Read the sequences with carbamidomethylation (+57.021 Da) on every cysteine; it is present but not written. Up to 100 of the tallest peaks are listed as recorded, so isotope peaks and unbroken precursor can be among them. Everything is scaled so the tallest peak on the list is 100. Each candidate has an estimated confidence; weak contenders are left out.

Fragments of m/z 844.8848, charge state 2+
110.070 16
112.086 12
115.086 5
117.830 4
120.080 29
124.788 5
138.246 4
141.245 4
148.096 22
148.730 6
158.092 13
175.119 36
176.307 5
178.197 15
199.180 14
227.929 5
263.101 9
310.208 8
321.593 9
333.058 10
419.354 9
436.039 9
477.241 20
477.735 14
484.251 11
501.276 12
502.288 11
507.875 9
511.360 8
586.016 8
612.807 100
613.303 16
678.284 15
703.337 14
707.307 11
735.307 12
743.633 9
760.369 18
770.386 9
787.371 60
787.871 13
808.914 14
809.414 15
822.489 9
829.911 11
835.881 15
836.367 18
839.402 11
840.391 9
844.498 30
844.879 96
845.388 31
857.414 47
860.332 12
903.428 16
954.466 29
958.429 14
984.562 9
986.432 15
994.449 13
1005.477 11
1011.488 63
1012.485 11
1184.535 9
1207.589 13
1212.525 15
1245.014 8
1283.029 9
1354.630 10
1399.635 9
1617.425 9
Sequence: DSFDGRGPPGPESQSR
Assignment confidence: very high, 99%
Mods: none; Molecular formula: C69H105N23O27; Precursor error: +0.0 ppm; Matched intensity: 64%; Cleavages seen: 9 of 15; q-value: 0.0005; Source protein: Nuclear receptor coactivator 5 (Ncoa5, Q91W39); Species: Mus musculus; Neutral mass: 1687.755 Da; Order not shown by the fragments: S2-D4, G5-R6, P11-E12, S13-S15
Peak assignments: 612.807: y(12)++, 844.879: p++, 1011.488: y(10), 787.371: y(15)++, 857.414: y(8), 175.119: y(1), 845.388: p++ iso1, 954.466: y(9), 120.080: immonium F, 477.241: y(4), 836.367: p-NH3++, 760.369: y(7), 1212.525: b(12), 986.432: b(10), 678.284: b(6), 835.881: p-H2O++, 703.337: y(6), 477.735: y(9)++, 787.871: y(15)++ iso1, 158.092: y(1)-NH3, 1207.589: y(12)-NH3, 994.449: y(10)-NH3, 735.307: b(7), 112.086: immonium R-NH3, 707.307: a(7), 839.402: y(8)-H2O, 1012.485: y(10) iso1, 263.101: int(FD), 1184.535: a(12), 840.391: y(8)-NH3

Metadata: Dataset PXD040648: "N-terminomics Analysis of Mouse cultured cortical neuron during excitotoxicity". The sample was prepared from Mus musculus. Conditions of this sample: strain: C57BL/6; material: primary cortical neurons (embryonic, 7 days in vitro); medium: neurobasal medium with B27; extract: N-terminal peptide enrichment (TAILS); fraction: fraction 2. Cleavage enzyme: trypsin. Peptides were fragmented with HCD and the spectra were recorded on LTQ Orbitrap.